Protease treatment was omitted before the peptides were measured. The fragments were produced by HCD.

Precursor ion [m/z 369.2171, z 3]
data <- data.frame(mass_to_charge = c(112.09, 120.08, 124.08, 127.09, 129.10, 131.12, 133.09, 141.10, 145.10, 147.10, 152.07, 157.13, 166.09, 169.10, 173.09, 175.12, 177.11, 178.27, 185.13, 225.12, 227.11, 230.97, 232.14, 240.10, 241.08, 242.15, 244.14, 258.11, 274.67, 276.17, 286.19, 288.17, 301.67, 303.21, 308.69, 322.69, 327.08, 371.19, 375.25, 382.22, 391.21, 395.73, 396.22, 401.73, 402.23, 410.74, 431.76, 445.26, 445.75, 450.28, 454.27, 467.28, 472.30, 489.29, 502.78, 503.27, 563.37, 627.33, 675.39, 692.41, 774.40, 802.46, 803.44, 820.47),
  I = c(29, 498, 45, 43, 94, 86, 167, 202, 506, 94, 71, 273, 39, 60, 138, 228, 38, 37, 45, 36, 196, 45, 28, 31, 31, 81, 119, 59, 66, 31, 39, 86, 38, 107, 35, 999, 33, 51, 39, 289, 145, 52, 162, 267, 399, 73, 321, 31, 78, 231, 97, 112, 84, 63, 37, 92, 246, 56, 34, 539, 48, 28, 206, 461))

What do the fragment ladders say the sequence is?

The precursor ion (m/z 369.2171, charge 3+) has a neutral mass of 1104.629 Da.

y-ion ladder, read starting at the C-terminus, from H2O plus a proton (19.018):
y1 175.12: +156.10 = R
y2 303.21: +128.09 = K
y3 450.28: +147.07 = F
y4 563.37: +113.09 = L/I
y5 692.41: +129.04 = E
y6 820.47: +128.06 = Q
Step from the final y ion to the whole peptide (MH+): 285.17 = tentatively V + W, order unknown

From these steps alone: {285.17}QELFKR. L stands for leucine or isoleucine, which have the same mass.

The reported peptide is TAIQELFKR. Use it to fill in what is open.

- TAI: calculated 285.169, observed 285.17
Peptide mass: 1104.629 Da (calculated).

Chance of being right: 0.99
Identified fragments: y5 692.41 | a2 145.10 | immonium F 120.08 | y6 820.47 | y6-NH3^2 402.23 | AI-CO internal 157.13 | y6-H2O^2 401.73 | y4 563.37 | y3 450.28 | y1 175.12 | b4-H2O 396.22 | b2 173.09 | y7^2 467.28 | y2 303.21 | IQ internal 242.15 | y6^2 410.74 | QE internal 258.11 | IQE internal 371.19 | AI internal 185.13 | y2-NH3 286.19 | FK internal 276.17 | QE-H2O internal 240.10 | immonium R-NH3 112.09 | y6-H2O 802.46